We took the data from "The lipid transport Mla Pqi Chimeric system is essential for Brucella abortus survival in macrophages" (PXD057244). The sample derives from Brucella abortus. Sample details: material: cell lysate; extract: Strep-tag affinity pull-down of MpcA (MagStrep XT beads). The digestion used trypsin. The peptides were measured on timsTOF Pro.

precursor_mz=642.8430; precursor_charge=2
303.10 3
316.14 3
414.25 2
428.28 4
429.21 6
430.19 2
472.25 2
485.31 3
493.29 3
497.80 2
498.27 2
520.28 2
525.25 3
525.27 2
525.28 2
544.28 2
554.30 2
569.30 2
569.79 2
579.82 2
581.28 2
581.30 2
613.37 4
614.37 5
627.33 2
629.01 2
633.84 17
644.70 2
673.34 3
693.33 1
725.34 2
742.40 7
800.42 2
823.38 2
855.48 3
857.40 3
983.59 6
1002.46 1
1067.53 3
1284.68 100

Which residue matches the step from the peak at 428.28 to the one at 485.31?
It works out to 57.03, which fits glycine (G) (residue mass 57.02).

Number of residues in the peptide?
A total of 13 residues.

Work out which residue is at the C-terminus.
K, lysine.

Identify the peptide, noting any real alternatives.
EGDKLEGAGPIAK, probability 0.99

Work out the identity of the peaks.
428.28: y4, 429.21: b9^2, 430.19: b4, 485.31: y5, 525.27: b5-18, 569.79: b12^2, 613.37: y7, 633.84: precursor-18^2, 742.40: y8, 855.48: y9, 857.40: b9, 983.59: y10, 1067.53: b11, 1284.68: precursor

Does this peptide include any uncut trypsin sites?
1, located after K4.

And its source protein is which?
Aspartate--tRNA(Asp/Asn) ligase (aspS, Q57DZ8), residues 363 to 375.